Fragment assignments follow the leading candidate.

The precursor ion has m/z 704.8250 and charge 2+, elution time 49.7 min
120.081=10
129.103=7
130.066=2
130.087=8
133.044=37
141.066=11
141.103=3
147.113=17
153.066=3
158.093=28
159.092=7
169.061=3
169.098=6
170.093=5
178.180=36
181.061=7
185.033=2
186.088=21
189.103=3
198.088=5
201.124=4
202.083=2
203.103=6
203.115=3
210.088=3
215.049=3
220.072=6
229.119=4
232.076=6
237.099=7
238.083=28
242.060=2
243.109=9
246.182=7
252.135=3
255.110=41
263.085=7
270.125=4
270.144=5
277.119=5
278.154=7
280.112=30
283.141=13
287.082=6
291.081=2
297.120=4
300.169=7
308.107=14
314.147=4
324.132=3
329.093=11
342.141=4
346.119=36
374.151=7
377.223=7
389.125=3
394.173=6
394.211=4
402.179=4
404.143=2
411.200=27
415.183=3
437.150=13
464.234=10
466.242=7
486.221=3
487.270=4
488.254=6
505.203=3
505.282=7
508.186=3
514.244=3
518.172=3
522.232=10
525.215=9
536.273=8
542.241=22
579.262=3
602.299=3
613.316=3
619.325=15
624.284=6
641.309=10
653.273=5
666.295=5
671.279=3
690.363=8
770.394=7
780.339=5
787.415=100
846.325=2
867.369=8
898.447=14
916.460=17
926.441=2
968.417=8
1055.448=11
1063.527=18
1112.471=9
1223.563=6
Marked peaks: 147.113 y1 +K, 246.182 y2 +V, 377.223 y3 +M, 505.282 y4 +Q, 619.325 y5 +N, 690.363 y6 +A, 787.415 y7 +P, 394.211 y7^2, 916.460 y8 +E, 1063.527 y9 +F, 1223.563 y10 +C(+57.02), 186.088 b2 +NA, 346.119 b3 +C(+57.02), 129.103 y1-18, 130.087 y1-17, 487.270 y4-18, 488.254 y4-17, 602.299 y5-17, 770.394 y7-17, 898.447 y8-18, 169.061 b2-17, 329.093 b3-17, 158.093 a2, 283.141 PAN internal, 314.147 ANQ internal, 374.151 NQM internal, 411.200 PANQ internal, 437.150 C(+57.02)FE internal, 508.186 AC(+57.02)FE internal, 542.241 PANQM internal, 641.309 PANQMV internal, 120.081 F immonium, 133.044 C(cam) immonium
Candidates, best first:
1. NAC(+57.02)FEPANQMVK - confident, 99%
Chemical formula: C59H93N17O19S2
Precursor mass error: +5.6 ppm
Share of listed intensity explained: 52%
Backbone bonds with an ion: 10 of 11
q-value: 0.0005
Cleavage: one end was not made by the enzyme
Order not fixed by the main ion series: N1-A2

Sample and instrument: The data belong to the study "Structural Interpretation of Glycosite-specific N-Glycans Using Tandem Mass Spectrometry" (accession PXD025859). The sample: organism: Mus musculus; material: brain; treatment: fucosidase. Protein cleavage by trypsin. Mass spectrometer Orbitrap Fusion Lumos, fragmentation HCD.